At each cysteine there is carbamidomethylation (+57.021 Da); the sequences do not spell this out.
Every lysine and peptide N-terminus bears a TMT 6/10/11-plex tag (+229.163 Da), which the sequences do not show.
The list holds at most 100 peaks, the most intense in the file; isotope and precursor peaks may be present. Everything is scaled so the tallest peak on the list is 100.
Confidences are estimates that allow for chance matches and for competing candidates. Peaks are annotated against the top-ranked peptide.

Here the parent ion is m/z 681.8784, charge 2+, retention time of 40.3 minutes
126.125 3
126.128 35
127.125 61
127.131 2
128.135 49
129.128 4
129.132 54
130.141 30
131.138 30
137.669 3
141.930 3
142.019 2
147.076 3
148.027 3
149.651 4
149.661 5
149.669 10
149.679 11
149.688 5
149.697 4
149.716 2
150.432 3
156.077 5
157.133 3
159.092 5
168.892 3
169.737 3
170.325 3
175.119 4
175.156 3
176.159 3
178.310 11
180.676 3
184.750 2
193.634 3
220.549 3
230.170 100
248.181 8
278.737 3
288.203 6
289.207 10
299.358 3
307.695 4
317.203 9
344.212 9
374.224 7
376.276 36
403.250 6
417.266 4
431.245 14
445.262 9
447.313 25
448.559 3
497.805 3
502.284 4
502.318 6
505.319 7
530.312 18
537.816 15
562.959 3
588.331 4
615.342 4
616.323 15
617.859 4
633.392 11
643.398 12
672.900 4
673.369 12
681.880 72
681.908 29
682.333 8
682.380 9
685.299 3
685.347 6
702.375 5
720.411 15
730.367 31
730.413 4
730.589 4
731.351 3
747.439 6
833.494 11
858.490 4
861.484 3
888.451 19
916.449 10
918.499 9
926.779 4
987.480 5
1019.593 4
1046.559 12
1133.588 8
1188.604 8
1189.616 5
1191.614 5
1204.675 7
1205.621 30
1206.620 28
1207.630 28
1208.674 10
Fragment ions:
  376.276 y1
  447.313 y2
  633.392 y3
  747.439 y4
  861.484 y5
  431.245 y5++
  918.499 y6
  1046.559 y8
  317.203 b1
  374.224 b2
  445.262 b3
  502.284 b4
  616.323 b5
  730.367 b6
  916.449 b7
  987.480 b8
  730.413 y4-NH3
  289.207 a1
  417.266 a3
  588.331 a5
  702.375 a6
  888.451 a7
  673.369 precursor-NH3++
  681.880 precursor++
  159.092 immonium W
  230.170 tag ion
  126.125 tag reporter
  126.128 tag reporter
  127.125 tag reporter
  127.131 tag reporter
  128.135 tag reporter
  129.128 tag reporter
  129.132 tag reporter
  130.141 tag reporter
  131.138 tag reporter
  682.380 precursor++ isotope
Plausible peptides:
1. SGAGNNWAK 0.99
Chemical formula: C54[13C]8H97N15[15N]2O17 | Theoretical neutral mass: 1361.7457 Da | Intensity explained: 62% | Specificity: one end was not made by the enzyme | Order taken from the database: none

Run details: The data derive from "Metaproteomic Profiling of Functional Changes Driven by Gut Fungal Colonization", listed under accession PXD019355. Source species: Mus musculus. Jejunal tissue lysed by bead-beating, trypsin digested, TMT 6-plex labelled, C18 nanoLC 120 min gradient, Orbitrap Fusion Lumos with MS2 and MS3 (SPS) acquisition. Protease for the digest: trypsin. Fragmentation was carried out by HCD, with Orbitrap Fusion Lumos as the instrument.